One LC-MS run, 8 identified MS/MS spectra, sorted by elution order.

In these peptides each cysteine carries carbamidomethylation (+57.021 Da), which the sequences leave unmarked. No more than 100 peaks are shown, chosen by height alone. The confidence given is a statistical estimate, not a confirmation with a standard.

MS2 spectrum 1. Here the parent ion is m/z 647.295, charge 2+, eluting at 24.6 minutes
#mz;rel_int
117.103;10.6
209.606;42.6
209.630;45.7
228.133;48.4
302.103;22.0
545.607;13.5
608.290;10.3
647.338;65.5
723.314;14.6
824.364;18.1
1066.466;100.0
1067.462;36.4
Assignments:
m/z 1066.466: y10
m/z 228.133: b2
m/z 1067.462: y10 isotope
m/z 824.364: y7
m/z 723.314: y6
m/z 608.290: y5
What it could be:
* VQGNATDSMQSR [90%]
Protein's organism: Liquorilactobacillus hordei | Measured neutral mass: 1292.575 Da

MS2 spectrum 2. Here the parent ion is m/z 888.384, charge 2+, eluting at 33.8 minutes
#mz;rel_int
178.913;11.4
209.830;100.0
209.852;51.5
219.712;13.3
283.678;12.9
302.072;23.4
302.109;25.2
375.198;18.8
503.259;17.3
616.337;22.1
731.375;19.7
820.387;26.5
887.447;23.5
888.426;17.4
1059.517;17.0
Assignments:
m/z 616.337: y5
m/z 731.375: y6
m/z 375.198: y3
m/z 503.259: y4
m/z 1059.517: y9
What it could be:
* MNNNNEDNVDLQNNK [90%]
Protein's organism: Liquorilactobacillus hordei | Measured neutral mass: 1774.753 Da

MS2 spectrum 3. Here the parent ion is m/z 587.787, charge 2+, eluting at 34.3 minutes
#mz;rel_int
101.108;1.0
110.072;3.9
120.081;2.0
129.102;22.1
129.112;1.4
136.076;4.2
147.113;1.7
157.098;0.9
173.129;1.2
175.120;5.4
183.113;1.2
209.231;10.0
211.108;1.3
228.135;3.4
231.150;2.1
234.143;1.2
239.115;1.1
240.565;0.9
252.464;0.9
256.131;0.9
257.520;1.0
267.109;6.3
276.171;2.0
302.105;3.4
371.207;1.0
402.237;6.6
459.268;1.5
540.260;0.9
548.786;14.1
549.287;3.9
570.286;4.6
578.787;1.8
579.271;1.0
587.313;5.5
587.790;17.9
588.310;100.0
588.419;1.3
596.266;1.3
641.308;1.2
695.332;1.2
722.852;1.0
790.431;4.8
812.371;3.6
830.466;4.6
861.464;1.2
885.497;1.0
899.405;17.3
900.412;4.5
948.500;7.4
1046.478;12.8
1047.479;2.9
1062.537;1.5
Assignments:
m/z 587.790: precursor++
m/z 899.405: b8
m/z 1046.478: y9
m/z 175.120: y1
m/z 900.412: b8 isotope
m/z 136.076: imm. Y
m/z 812.371: y7
m/z 1047.479: y9 isotope
m/z 276.171: b2
m/z 120.081: imm. F
m/z 578.787: precursor-H2O++
m/z 129.112: imm. R
m/z 641.308: y5
m/z 579.271: precursor-NH3++
m/z 101.108: a1
What it could be:
* KFSGNAMYTR [99%]
Measured neutral mass: 1173.559 Da

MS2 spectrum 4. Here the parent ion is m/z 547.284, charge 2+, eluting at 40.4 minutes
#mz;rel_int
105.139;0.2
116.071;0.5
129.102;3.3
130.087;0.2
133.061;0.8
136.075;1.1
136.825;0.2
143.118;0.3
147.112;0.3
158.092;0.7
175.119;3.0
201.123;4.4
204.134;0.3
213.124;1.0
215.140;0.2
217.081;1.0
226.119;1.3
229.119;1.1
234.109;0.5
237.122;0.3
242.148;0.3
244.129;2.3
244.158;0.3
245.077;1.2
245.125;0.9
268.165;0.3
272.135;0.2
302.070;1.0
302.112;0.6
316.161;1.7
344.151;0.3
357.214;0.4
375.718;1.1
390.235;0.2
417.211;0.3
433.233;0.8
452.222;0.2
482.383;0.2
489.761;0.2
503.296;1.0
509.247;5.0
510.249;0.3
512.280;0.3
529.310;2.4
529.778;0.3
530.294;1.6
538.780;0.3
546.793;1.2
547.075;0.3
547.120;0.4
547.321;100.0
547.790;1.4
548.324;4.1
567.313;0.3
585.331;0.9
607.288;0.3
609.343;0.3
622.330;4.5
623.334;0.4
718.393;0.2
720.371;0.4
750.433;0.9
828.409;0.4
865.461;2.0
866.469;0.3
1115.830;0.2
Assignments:
m/z 509.247: y4
m/z 622.330: y5
m/z 201.123: a2
m/z 175.119: y1
m/z 244.129: int. DK
m/z 865.461: y7
m/z 375.718: y6++
m/z 229.119: b2
m/z 136.075: imm. Y
m/z 750.433: y6
m/z 585.331: b5
m/z 433.233: y7++
m/z 158.092: y1-NH3
m/z 357.214: int. IDK
m/z 623.334: y5 isotope
m/z 538.780: precursor-NH3++
m/z 567.313: b5-H2O
m/z 344.151: b3
m/z 866.469: y7 isotope
m/z 510.249: y4 isotope
m/z 272.135: y2-NH3
m/z 452.222: y3
What it could be:
* DIDKIGYNR [99%]
Protein's organism: Liquorilactobacillus hordei | Measured neutral mass: 1092.553 Da

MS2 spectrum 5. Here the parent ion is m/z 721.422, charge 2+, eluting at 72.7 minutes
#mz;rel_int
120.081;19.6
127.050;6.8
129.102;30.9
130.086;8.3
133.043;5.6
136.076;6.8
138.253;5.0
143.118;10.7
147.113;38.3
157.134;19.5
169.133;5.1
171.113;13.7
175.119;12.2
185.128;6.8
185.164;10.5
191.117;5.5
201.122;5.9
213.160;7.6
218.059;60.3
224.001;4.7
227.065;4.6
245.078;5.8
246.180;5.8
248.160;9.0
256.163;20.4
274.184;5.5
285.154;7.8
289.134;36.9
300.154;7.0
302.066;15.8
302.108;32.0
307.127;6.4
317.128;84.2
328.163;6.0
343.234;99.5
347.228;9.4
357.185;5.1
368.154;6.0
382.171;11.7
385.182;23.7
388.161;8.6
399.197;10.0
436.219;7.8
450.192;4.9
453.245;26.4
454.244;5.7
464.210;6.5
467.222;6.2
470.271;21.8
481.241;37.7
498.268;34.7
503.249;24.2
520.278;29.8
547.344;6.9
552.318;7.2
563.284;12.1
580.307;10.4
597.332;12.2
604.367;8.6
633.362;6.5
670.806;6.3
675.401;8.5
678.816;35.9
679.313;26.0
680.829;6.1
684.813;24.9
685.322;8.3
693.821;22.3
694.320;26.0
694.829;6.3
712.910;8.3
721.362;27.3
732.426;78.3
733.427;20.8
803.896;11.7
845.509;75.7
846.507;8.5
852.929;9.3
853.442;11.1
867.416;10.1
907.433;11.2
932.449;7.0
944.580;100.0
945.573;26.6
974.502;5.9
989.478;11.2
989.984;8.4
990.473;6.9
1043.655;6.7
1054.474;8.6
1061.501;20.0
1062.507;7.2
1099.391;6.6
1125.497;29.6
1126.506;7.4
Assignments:
m/z 944.580: y10
m/z 732.426: y8
m/z 845.509: y9
m/z 147.113: y1
m/z 481.241: b5-NH3
m/z 498.268: b5
m/z 129.102: y1-H2O
m/z 385.182: int. GNNV
m/z 470.271: a5
m/z 733.427: y8 isotope
m/z 171.113: b2
m/z 597.332: b6
m/z 382.171: b4-NH3
m/z 143.118: a2
m/z 580.307: b6-NH3
m/z 399.197: b4
m/z 347.228: y3
m/z 248.160: y2
m/z 604.367: y6
m/z 846.507: y9 isotope
m/z 675.401: y7
m/z 130.086: y1-NH3
m/z 712.910: precursor-NH3++
m/z 285.154: b3
m/z 547.344: y5
m/z 1043.655: y11
m/z 328.163: int. NNV
What it could be:
* IGNNVVIGAGSIVTK [99%]
Protein's organism: Liquorilactobacillus hordei | Measured neutral mass: 1440.829 Da

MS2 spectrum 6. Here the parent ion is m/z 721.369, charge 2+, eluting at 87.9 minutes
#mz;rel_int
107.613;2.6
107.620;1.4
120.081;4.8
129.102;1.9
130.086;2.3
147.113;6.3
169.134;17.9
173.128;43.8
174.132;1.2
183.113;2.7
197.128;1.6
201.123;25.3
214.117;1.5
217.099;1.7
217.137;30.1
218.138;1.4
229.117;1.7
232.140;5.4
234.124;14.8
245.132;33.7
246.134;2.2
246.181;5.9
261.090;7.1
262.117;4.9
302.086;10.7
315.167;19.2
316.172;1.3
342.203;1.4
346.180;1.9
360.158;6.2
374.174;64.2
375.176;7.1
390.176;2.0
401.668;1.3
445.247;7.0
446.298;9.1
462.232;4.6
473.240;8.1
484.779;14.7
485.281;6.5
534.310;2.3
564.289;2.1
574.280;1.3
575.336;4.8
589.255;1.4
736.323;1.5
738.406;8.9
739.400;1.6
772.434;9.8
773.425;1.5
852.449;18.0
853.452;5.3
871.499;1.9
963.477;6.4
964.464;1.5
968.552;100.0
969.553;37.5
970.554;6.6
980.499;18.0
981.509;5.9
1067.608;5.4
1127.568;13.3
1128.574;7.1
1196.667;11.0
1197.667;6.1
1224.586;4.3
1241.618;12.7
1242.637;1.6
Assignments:
m/z 173.128: a2
m/z 201.123: b2
m/z 315.167: b3
m/z 852.449: y7
m/z 980.499: y8
m/z 1127.568: y9
m/z 1241.618: y10
m/z 446.298: y4
m/z 738.406: y6
m/z 1128.574: y9 isotope
m/z 963.477: y8-NH3
m/z 147.113: y1
m/z 246.181: y2
m/z 981.509: y8 isotope
m/z 853.452: y7 isotope
m/z 120.081: imm. F
m/z 575.336: y5
m/z 462.232: b4
m/z 1224.586: y10-NH3
m/z 183.113: b2-H2O
m/z 130.086: y1-NH3
m/z 564.289: y9++
m/z 390.176: int. NFQ
m/z 129.102: y1-H2O
m/z 316.172: b3 isotope
m/z 174.132: a2 isotope
What it could be:
* SLNFQNYESLVK [99%]
Protein's organism: Liquorilactobacillus hordei | Measured neutral mass: 1440.723 Da
Probable second peptide in the scan: IMEVPVGEQLIGR, charge 2, m/z 720.90; its peaks: y2 232.140, b2 245.132, b3 374.174, b4 473.240, y7 772.434, y8 871.499, y9 968.552, y11 1196.667

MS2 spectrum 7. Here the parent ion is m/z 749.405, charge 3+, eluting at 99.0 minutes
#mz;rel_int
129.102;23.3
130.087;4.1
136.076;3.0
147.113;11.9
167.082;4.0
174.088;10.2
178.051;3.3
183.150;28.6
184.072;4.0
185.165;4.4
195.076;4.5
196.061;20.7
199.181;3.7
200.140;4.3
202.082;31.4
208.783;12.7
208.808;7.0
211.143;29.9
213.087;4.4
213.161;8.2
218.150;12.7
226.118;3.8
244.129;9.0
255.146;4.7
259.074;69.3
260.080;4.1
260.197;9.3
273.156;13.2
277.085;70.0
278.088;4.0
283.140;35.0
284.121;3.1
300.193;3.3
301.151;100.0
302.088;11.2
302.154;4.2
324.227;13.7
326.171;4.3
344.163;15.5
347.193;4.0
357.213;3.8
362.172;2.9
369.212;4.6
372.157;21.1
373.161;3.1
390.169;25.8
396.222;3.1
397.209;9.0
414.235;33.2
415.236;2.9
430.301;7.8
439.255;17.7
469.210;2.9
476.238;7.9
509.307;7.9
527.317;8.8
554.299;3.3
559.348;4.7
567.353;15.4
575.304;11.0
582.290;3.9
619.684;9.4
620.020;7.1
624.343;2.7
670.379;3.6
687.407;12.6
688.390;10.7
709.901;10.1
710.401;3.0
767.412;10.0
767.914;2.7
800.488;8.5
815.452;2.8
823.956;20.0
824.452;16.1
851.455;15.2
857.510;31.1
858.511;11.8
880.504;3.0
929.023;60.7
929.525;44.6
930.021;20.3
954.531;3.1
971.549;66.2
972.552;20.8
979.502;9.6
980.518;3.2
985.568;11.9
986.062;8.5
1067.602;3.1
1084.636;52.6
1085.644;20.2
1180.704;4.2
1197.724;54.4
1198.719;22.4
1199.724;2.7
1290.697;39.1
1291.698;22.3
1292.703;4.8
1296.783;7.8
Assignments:
m/z 277.085: b2
m/z 259.074: b2-H2O
m/z 929.023: y16++
m/z 929.525: y16++ isotope
m/z 1290.697: y11
m/z 390.169: b3
m/z 129.102: y1-H2O
m/z 1291.698: y11 isotope
m/z 372.157: b3-H2O
m/z 930.021: y16++ 2nd isotope
m/z 823.956: y14++
m/z 439.255: int. PIID
m/z 824.452: y14++ isotope
m/z 567.353: int. PIIDK
m/z 851.455: y7
m/z 324.227: int. LPI
m/z 218.150: y2
m/z 147.113: y1
m/z 985.568: y17++
m/z 575.304: y5
m/z 688.390: y6
m/z 709.901: y12++
m/z 767.412: y13++
m/z 979.502: y8
m/z 619.684: y16+++
m/z 986.062: y17++ isotope
m/z 476.238: y4
m/z 620.020: y16+++ isotope
m/z 1292.703: y11 2nd isotope
m/z 213.087: b2-CH4SO
m/z 200.140: y2-H2O
m/z 326.171: b3-CH4SO
m/z 260.080: b2-H2O isotope
m/z 130.087: y1-NH3
m/z 278.088: b2 isotope
m/z 347.193: y3
m/z 582.290: b5-H2O
m/z 357.213: int. IDK
m/z 670.379: y6-H2O
m/z 373.161: b3-H2O isotope
m/z 136.076: imm. Y
m/z 710.401: y12++ isotope
m/z 880.504: y15++
m/z 362.172: a3
m/z 469.210: b4-H2O
m/z 815.452: y14-NH3++
m/z 767.914: y13++ isotope
What it could be:
* EM[Oxidation]LPIIDKPTIQYIVEEAK [99%]
Protein's organism: Liquorilactobacillus hordei | Measured neutral mass: 2245.193 Da

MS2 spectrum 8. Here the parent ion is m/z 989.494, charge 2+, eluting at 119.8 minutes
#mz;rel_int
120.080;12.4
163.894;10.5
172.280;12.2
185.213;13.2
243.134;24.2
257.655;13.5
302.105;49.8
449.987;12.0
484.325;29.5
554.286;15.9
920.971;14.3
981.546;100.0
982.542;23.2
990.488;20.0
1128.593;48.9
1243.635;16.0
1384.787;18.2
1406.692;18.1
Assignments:
m/z 981.546: y9
m/z 1128.593: y10
m/z 484.325: y4
m/z 243.134: b2
m/z 982.542: y9 isotope
m/z 1406.692: y12
m/z 1243.635: y11
m/z 554.286: b5-H2O
m/z 120.080: imm. F
What it could be:
* ELLSEYDFPGDDIPVIR [90%]
Protein's organism: Liquorilactobacillus hordei | Measured neutral mass: 1976.973 Da

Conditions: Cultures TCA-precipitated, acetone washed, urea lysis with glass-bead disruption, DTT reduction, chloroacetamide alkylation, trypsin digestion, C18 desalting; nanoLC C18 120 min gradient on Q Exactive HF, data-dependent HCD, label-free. The sample: organism: Liquorilactobacillus hordei; strain: TMW 1.1822; material: whole culture cells; treatment: none (single culture); time: 10 hour; medium: water kefir medium. Enzymatic digestion was performed using trypsin. The instrument was Q Exactive HF, and the fragmentation method was HCD.